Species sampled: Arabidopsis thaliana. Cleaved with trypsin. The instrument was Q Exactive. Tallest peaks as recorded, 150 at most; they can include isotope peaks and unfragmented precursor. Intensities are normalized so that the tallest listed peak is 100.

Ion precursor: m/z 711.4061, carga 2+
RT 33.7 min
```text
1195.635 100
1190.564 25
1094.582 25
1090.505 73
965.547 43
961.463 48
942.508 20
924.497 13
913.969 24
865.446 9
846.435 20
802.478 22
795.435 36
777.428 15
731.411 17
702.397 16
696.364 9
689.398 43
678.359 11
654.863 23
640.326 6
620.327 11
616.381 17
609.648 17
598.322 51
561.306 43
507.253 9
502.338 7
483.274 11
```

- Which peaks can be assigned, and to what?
  m/z 483.274: y8 2+
m/z 561.306: y5
m/z 598.322: y10 2+
m/z 620.327: b5
m/z 654.863: y11 2+
m/z 689.398: y6
m/z 702.397: p-H2O 2+
m/z 802.478: y7
m/z 965.547: y8
m/z 1094.582: y9
m/z 1195.635: y10

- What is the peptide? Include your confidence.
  {"ILTEYLKGIESR": 0.99}

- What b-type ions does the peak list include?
  b5.

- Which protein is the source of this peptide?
  Uncharacterized protein (At2g21385, A0A654EUS8), residues 309 to 320; it is shared, with other genes numbering 2.

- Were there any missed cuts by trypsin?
  Missed cleavage count: 1; located after K7.